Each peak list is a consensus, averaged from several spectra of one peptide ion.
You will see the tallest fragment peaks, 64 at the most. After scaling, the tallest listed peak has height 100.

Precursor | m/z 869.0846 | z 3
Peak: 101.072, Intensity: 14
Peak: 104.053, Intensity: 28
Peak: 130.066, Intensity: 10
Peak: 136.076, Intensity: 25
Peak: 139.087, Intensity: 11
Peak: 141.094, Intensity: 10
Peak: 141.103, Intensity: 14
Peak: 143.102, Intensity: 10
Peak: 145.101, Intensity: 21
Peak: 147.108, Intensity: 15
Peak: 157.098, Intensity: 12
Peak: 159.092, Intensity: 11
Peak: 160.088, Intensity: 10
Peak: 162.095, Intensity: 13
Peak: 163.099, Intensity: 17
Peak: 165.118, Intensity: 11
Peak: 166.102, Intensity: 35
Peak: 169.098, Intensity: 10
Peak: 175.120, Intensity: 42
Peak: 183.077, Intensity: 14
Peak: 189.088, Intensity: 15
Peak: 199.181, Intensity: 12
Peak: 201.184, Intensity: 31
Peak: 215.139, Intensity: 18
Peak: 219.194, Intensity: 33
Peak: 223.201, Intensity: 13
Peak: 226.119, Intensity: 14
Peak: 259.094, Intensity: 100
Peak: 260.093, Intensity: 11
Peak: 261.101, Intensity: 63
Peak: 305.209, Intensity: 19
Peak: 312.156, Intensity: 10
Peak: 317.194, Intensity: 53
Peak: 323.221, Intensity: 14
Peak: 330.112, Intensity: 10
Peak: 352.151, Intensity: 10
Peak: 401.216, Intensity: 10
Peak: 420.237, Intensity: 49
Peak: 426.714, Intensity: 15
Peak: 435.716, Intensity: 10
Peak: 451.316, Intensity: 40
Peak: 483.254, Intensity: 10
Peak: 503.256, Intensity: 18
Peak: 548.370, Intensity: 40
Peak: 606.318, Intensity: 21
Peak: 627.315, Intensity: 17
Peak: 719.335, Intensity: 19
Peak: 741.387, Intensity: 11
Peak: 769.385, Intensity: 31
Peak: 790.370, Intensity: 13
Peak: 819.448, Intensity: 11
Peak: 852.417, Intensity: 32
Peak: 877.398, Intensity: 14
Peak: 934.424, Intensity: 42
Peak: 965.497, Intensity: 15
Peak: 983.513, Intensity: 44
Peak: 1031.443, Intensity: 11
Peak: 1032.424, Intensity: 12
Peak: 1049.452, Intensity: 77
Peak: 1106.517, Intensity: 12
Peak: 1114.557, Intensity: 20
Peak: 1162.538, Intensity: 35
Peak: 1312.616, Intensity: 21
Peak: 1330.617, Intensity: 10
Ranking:
1. [iTRAQ8plex]-DWYTLMN[Deamidated]TIIN[Deamidated]GSASEADAAR	confident, 99%
Mods: an iTRAQ 8-plex tag on the N-terminus, deamidation on N7 and deamidation on N11
Chemical formula: C105[13C]7H173N28[15N]O40S
Backbone bonds with an ion: 15 of 20
Protein's organism: Escherichia coli
Peak labels:
- 175.120: y(1)
- 317.194: y(3)
- 503.256: y(5)
- 719.335: y(7)
- 790.370: y(8)
- 877.398: y(9)
- 934.424: y(10)
- 1049.452: y(11)
- 1162.538: y(12)
- 420.237: b(1)
- 606.318: b(2)
- 769.385: b(3)
- 983.513: b(5)
- 1114.557: b(6)
- 1330.617: b(8)
- 1031.443: y(11)-H2O
- 1032.424: y(11)-NH3
- 852.417: b(4)-H2O
- 965.497: b(5)-H2O
- 1312.616: b(8)-H2O
- 741.387: a(3)
- 215.139: internal TL
- 104.053: imm M
- 136.076: imm Y
- 159.092: imm W
- 305.209: intact tag

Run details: The sample comes from Escherichia coli. Fragmentation was done with HCD.